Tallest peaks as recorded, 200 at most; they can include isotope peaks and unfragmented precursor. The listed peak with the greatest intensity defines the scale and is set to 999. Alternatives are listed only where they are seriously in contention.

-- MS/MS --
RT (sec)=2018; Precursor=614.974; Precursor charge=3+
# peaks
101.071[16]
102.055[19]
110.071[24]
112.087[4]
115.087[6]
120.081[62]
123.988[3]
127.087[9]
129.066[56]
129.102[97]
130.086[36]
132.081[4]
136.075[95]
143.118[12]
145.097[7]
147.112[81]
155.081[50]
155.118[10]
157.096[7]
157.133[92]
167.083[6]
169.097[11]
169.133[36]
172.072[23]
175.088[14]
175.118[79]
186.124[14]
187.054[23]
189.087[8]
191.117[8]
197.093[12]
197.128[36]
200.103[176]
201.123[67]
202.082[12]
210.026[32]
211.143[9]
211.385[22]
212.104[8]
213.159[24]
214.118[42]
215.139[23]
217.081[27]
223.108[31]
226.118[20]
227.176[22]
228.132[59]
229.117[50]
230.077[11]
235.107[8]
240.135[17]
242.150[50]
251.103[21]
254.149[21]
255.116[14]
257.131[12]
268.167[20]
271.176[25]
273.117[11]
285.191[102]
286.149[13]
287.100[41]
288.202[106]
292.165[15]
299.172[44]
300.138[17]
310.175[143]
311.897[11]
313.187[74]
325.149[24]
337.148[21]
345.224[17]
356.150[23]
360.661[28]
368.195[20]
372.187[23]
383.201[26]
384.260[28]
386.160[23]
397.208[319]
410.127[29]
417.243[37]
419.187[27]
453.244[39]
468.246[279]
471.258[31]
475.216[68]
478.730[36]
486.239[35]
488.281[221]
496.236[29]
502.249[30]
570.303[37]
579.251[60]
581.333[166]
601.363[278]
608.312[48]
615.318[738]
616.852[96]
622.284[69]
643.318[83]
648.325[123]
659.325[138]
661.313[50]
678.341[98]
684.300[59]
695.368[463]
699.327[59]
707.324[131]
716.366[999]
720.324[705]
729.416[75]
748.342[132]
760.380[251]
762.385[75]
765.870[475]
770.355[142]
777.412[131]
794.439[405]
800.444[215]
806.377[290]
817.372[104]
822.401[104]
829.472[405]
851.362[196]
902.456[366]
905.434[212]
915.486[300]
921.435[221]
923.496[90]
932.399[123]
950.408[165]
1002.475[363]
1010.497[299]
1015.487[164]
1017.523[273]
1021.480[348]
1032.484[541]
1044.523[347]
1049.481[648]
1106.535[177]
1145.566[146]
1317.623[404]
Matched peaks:
147.112 y1 +K
310.175 y2 +Y
397.208 y3 +S
468.246 y4 +A
581.333 y5 +L
695.368 y6 +N
794.439 y7 +V
923.496 y8 +E
1010.497 y9 +S
1317.623 y12 +GD[Cation:Na]I
659.325 y12^2+
765.870 y14^2+ +VN
822.401 y15^2+ +I
129.066 b2 +AG
200.103 b3 +A
313.187 b4 +I
720.324 b8
1049.481 b11 +ISE
129.102 y1-H2O
130.086 y1-NH3
292.165 y2-H2O
678.341 y6-NH3
777.412 y7-NH3
453.244 y8-H2O^2+
622.284 y11-NH3^2+
707.324 y13-H2O^2+
101.071 a2
285.191 a4
242.150 internal GAI
299.172 internal NLA
102.055 imm. E
136.075 imm. Y
Candidate: AGAIVNGDISEVNLASYK with a sodium ion in place of a proton (+21.982 Da) (unlocalised)
Reliability: 90%
Precursor neutral mass: 1841.900 Da

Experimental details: Sample species: Polytomella sp. SAG 198.80. Sample details: strain: SAG 198.80; material: cells; medium: HBP medium with butyrate (1 gC/L); time: exponential growth phase. Peptides were produced with trypsin as the protease. The instrument was Q Exactive HF.